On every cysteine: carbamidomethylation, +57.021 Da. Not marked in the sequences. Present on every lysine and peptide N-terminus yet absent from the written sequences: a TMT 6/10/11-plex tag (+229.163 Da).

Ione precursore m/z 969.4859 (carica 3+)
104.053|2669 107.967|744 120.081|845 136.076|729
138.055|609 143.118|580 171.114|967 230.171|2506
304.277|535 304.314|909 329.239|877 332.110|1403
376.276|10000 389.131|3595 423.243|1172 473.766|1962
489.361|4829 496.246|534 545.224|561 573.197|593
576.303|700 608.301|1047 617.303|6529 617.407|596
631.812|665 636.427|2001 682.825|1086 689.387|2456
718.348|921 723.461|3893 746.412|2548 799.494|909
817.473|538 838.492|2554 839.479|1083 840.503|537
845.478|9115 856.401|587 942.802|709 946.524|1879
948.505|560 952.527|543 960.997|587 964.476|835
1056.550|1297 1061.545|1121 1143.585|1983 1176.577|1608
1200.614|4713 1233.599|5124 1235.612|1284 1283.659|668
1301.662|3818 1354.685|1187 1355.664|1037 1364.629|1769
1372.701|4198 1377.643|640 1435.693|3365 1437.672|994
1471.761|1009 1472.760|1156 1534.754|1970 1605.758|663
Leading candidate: VSCLGVTDDGMAVATGSW(diox)DSFLK
Estimated probability: 0.90
PTMs: dioxidation on W18 | Theoretical neutral mass: 2905.4243 Da | Error: +4.0 ppm | Explained intensity: 75% | Bonds covered: 21 of 22 | Neutral mass: 2905.436 Da | Order not fixed by the main ion series: S2-C3
Fragment ions: imm(M) at 104.05 | imm(F) at 120.08 | LG-CO internal at 143.12 | LG internal at 171.11 | cleaved tag at 230.17 | b1 at 329.24 | TDD internal at 332.11 | y1 at 376.28 | TDDG internal at 389.13 | y2 at 489.36 | b3 at 576.30 | y3 at 636.43 | b4 at 689.39 | y4 at 723.46 | b5 at 746.41 | y5 at 838.49 | b6 at 845.48 | b7 at 946.52 | y6 at 1056.55 | b8 at 1061.55 | y7 at 1143.59 | b9 at 1176.58 | y8 at 1200.61 | b10 at 1233.60 | y9-H2O at 1283.66 | y9 at 1301.66 | y10-H2O at 1354.69 | y10-NH3 at 1355.66 | b11 at 1364.63 | y10 at 1372.70 | b12 at 1435.69 | y11 at 1471.76 | y11 M+1 at 1472.76 | b13 at 1534.75

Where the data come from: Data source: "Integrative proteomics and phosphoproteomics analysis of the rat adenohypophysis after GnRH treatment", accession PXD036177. Derived from Rattus norvegicus. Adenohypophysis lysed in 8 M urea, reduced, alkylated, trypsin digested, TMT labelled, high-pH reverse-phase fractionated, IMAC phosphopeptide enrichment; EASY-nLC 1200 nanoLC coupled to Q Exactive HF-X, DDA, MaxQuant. Conditions of this sample: material: adenohypophysis; multiplexed conditions: negative control and GnRH (gonadorelin) treated. For digestion, trypsin was used. The peptide ions were fragmented by HCD.